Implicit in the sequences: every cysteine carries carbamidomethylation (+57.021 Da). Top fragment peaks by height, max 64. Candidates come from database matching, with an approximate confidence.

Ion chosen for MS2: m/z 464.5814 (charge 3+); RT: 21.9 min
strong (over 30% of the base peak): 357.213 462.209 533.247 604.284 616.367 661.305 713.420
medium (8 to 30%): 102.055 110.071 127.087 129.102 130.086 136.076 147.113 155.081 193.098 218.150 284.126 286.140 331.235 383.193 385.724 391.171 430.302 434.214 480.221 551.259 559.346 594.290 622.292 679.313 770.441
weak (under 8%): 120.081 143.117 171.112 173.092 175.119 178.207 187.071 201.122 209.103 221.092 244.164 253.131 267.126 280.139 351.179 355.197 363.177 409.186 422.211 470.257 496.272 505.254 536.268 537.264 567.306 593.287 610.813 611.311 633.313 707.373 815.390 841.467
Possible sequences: {"EAAHAAAGPGEVLAK": "confident, 99%"}
Chemical formula: C60H98N18O20; Calculated monoisotopic mass: 1390.7205 Da; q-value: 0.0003; Observed mass: 1390.722 Da; Residues the ladder does not order: E1-H4
Fragment matches: 357.213 is y7 2+, 616.367 is y6, 533.247 is b6-H2O, 661.305 is b8-H2O, 462.209 is b5-H2O, 713.420 is y7, 604.284 is b7-H2O, 129.102 is y1-H2O, 110.071 is imm H, 391.171 is b4-H2O, 147.113 is y1, 430.302 is y4, 679.313 is b8, 218.150 is y2, 331.235 is y3, 127.087 is internal-GP-CO, 155.081 is internal-GP, 770.441 is y8, 559.346 is y5, 480.221 is b5, 551.259 is b6, 286.140 is internal-GEV, 383.193 is internal-PGEV, 130.086 is y1-NH3, 284.126 is internal-PGE, 385.724 is y8 2+, 622.292 is b7, 102.055 is a1, 280.139 is internal-AAH, 567.306 is internal-PGEVLA, 496.272 is internal-PGEVL, 409.186 is b4, 351.179 is internal-AAHA, 267.126 is b6-H2O 2+, 187.071 is internal-GE, 209.103 is internal-AH, 201.122 is y2-NH3, 173.092 is a2

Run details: Experimental condition: run type: standard; material: synthetic tryptic peptide pool. Instrument = Orbitrap Fusion ETD; fragmentation = HCD. Origin: chemical peptide synthesis.